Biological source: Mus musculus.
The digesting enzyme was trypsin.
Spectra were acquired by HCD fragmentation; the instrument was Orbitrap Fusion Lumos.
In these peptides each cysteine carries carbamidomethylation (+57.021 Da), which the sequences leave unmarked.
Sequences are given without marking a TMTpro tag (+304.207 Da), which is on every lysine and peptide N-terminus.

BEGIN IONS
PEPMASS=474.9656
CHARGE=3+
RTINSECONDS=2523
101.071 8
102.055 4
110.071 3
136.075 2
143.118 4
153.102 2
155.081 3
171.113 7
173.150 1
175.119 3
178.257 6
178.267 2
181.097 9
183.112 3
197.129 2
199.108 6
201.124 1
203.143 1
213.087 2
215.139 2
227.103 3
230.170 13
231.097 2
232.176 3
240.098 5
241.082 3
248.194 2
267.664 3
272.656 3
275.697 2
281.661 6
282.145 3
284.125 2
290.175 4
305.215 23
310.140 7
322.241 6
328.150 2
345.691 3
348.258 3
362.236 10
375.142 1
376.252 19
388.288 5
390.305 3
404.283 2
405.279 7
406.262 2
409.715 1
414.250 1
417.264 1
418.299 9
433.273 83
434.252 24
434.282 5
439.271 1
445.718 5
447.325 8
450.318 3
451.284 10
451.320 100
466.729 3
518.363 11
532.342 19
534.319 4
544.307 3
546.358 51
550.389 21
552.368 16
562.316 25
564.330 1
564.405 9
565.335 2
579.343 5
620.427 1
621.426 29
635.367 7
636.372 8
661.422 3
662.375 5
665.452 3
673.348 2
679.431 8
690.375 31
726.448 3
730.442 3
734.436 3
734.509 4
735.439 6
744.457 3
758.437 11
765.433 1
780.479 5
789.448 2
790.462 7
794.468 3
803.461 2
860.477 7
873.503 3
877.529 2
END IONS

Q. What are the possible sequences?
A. QIPTEVK
Confidence in the match: secure
Not ruled out: none close

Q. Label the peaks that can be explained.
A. {"451.32": "y1", "550.39": "y2", "275.70": "y2^2", "679.43": "y3", "780.48": "y4", "877.53": "y5", "439.27": "y5^2", "433.27": "b1", "546.36": "b2", "744.46": "b4", "873.50": "b5", "661.42": "y3-H2O", "726.45": "b4-H2O", "405.28": "a1", "518.36": "a2", "310.14": "int. PTE-H2O", "328.15": "int. PTE", "101.07": "imm Q", "102.06": "imm E", "305.22": "tag ion"}